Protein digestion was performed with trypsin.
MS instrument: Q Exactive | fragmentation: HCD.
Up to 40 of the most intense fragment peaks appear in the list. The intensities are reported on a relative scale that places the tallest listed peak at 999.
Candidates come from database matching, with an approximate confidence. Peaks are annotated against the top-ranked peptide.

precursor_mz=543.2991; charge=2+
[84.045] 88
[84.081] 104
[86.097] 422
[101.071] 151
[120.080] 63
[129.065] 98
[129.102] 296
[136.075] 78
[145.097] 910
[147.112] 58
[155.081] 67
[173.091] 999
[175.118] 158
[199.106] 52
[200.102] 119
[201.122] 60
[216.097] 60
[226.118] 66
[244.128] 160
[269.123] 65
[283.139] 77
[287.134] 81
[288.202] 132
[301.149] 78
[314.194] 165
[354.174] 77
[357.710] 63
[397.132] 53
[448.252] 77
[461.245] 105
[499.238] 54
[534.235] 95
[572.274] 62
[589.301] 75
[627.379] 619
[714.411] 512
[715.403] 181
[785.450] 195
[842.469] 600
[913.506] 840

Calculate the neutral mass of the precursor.
With 1.00728 as the proton mass, (m/z − 1.00728) × 2 = 1084.584 Da.

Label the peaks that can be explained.
175.118 (y1 +R), 288.202 (y2 +L), 627.379 (y5 +PIE), 314.194 (y5++), 714.411 (y6 +S), 357.710 (y6++), 785.450 (y7 +A), 842.469 (y8 +G), 913.506 (y9 +A), 173.091 (b2 +TA), 244.128 (b3 +A), 301.149 (b4 +G), 448.252 (y9-H2O++), 155.081 (b2-H2O), 226.118 (b3-H2O), 283.139 (b4-H2O), 354.174 (b5-H2O), 145.097 (a2), 101.071 (internal-AG-CO), 129.065 (internal-AG), 200.102 (internal-AAG), 216.097 (internal-GAS), 287.134 (internal-AGAS), 84.045 (Imm-E-H2O), 86.097 (Imm-L/I)

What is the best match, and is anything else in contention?
1. TAAGASPIELR | fairly high, 90%
2. TAAGASPIEIR | very low, 10%

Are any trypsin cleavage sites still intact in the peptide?
None were missed.